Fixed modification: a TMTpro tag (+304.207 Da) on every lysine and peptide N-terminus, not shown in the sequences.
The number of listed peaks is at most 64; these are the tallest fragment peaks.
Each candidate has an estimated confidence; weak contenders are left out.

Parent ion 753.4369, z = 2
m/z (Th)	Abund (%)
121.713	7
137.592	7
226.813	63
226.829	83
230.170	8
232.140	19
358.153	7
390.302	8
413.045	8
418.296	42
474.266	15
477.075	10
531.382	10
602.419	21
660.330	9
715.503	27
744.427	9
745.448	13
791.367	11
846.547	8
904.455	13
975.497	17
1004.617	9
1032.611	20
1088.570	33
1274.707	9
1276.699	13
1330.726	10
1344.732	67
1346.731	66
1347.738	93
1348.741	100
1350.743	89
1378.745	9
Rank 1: LLALMGELEGR, 65%; LLAIMGELEGR, 35%
These differ only by I and L, which have the same mass.
Precursor neutral mass: 1504.859 Da
Fragment matches (best match): y2 = 232.14; y4 = 474.27; y6 = 660.33; y7 = 791.37; y8 = 904.46; y9 = 975.50; y10 = 1088.57; b1 = 418.30; b2 = 531.38; b3 = 602.42; b4 = 715.50; b5 = 846.55; b7 = 1032.61; a1 = 390.30; a7 = 1004.62; precursor-H2O^2 = 744.43

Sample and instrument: Proteins were subjected to digestion with trypsin. The instrument used was Orbitrap Fusion Lumos.